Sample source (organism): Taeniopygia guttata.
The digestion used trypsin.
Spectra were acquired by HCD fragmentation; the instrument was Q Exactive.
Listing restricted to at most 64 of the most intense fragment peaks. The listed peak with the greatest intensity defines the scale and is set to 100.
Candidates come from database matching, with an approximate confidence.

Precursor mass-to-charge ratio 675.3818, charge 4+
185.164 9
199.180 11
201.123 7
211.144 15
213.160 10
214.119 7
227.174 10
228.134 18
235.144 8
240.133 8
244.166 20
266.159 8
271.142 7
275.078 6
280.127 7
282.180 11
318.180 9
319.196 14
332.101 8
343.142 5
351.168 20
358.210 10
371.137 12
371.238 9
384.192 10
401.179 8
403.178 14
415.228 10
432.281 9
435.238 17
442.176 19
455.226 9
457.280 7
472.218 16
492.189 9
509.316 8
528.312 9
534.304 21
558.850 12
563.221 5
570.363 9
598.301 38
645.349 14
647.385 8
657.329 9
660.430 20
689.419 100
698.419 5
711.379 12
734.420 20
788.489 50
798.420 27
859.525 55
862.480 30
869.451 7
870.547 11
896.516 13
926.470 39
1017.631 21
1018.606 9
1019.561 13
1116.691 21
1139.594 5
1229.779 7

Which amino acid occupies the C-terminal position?
The residue is arginine (R).

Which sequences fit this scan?
KHPALIPLFVIIGC[Carbamidomethyl]GGVGASLYLM[Oxidation]R
Confidence: confident

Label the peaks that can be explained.
- 214.119: internal-GGV
- 228.134: internal-VGA
- 266.159: b2
- 271.142: internal-GGVG
- 282.180: internal-PAL
- 332.101: internal-GC[Carbamidomethyl]GG
- 358.210: internal-PLF
- 371.238: y3-CH4SO
- 435.238: y3
- 455.226: y8-NH3 2+
- 457.280: internal-PLFV
- 509.316: b9 2+
- 534.304: y4-CH4SO
- 558.850: b10 2+
- 570.363: internal-PLFVI
- 598.301: y4
- 647.385: y5-CH4SO
- 660.430: b6
- 711.379: y5
- 734.420: y6-CH4SO
- 798.420: y6
- 862.480: y8-CH4SO
- 869.451: y7
- 870.547: b8
- 926.470: y8
- 1017.631: b9
- 1116.691: b10
- 1139.594: y11
- 1229.779: b11

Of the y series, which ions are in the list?
y3, y4, y5, y6, y7, y8 and y11.

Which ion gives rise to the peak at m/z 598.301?
The annotation at m/z 598.301 is y4, which stands for the last 4 residues (YLMR), charge 1+.

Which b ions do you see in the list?
b2, b6, b8, b9, b10 and b11.

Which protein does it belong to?
Cytochrome c oxidase subunit NDUFA4 (B5G3T0), residues 12 to 36.